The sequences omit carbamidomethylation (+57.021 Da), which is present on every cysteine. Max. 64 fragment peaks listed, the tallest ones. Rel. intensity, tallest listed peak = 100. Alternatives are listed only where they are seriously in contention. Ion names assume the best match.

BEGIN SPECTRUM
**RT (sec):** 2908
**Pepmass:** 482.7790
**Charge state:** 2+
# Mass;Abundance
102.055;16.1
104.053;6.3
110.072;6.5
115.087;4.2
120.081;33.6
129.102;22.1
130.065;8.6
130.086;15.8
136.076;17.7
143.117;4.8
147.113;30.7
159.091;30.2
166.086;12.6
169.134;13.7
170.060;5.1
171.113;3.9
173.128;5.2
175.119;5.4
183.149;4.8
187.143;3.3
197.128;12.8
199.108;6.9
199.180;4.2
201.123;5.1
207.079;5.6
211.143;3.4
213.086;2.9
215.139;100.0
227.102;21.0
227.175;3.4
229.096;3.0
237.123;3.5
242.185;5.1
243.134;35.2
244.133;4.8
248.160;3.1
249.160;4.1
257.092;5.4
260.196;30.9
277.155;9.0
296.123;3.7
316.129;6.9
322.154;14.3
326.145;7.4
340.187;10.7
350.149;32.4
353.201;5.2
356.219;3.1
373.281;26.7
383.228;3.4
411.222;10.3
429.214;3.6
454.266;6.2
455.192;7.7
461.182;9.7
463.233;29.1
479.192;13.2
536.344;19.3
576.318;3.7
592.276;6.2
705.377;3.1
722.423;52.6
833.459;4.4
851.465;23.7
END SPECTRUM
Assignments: 102.06 (Imm-E) | 136.08 (Imm-Y) | 159.09 (Imm-W) | 215.14 (a2) | 242.19 (y2-H2O) | 243.13 (b2) | 249.16 (internal YI-CO) | 260.20 (y2) | 277.16 (internal YI) | 316.13 (internal EW) | 322.15 (internal WY-CO) | 350.15 (internal WY) | 353.20 (y5-NH3 2+) | 373.28 (y3) | 429.21 (b3) | 461.18 (internal EWY-H2O) | 463.23 (internal WYI) | 479.19 (internal EWY) | 536.34 (y4) | 592.28 (b4) | 722.42 (y5) | 833.46 (b6) | 851.47 (y6)
Best hit: IEWYIKL
Confidence: more likely than not, 65%
Alternatives: IWEYIKL, less likely, 10%; another sequence or form, less likely, 25%
Observed mass: 963.543 Da

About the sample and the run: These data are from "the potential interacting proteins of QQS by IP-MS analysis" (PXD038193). Taxon: Arabidopsis thaliana. The sample: material: anthers; time: flower stage 12-15; genotype: QQS overexpression (35S:QQS-Flag); extract: anti-FLAG immunoprecipitation. For digestion, trypsin was used. Precursors were fragmented using HCD; instrument: LTQ.